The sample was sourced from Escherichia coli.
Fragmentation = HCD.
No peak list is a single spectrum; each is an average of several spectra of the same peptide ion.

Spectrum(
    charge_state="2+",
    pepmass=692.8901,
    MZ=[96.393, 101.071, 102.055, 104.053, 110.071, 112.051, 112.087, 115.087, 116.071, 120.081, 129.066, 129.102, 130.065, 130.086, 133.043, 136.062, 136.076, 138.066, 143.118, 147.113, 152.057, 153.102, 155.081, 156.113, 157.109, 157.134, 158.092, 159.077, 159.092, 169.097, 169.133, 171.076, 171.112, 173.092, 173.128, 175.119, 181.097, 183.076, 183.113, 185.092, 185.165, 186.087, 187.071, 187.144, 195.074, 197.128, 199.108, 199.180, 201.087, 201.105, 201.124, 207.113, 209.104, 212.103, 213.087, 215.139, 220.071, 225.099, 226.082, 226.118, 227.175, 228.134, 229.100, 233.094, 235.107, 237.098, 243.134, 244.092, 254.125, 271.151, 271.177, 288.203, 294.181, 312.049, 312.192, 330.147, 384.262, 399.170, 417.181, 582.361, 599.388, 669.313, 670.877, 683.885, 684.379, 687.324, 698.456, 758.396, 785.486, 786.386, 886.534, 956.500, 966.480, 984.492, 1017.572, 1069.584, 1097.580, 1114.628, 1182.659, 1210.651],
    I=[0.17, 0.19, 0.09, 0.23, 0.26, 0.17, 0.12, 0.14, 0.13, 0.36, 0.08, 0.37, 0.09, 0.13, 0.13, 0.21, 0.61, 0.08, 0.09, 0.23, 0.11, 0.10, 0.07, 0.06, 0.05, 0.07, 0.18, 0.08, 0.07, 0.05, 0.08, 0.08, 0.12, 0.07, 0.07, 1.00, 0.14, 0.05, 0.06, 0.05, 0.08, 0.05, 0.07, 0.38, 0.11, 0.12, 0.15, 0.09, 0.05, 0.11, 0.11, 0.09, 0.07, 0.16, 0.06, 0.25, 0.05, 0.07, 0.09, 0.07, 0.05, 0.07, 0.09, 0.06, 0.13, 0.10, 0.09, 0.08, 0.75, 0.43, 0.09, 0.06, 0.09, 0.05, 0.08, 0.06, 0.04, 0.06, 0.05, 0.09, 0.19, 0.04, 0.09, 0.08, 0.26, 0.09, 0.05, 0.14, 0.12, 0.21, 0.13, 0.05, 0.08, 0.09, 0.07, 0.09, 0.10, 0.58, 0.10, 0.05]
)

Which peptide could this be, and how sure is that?
NRPMTSVPTLIR (99%)

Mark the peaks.
104.053 (Imm-M) | 112.087 (Imm-R-NH3) | 157.109 (y1-H2O) | 158.092 (y1-NH3) | 175.119 (y1) | 254.125 (b2-NH3) | 271.151 (b2) | 271.177 (y2-NH3) | 288.203 (y2) | 294.181 (int(PTL-H2O)) | 312.192 (int(PTL)) | 330.147 (int(PMT)) | 384.262 (y3-NH3) | 417.181 (int(PMTS)) | 582.361 (y5-NH3) | 599.388 (y5) | 669.313 (b6-H2O) | 683.885 (p-H2O^2+) | 684.379 (p-NH3^2+) | 687.324 (b6) | 698.456 (y6) | 758.396 (a7) | 785.486 (y7) | 786.386 (b7) | 886.534 (y8) | 956.500 (a9) | 966.480 (b9-H2O) | 984.492 (b9) | 1017.572 (y9) | 1069.584 (a10) | 1097.580 (b10) | 1114.628 (y10) | 1182.659 (a11) | 1210.651 (b11)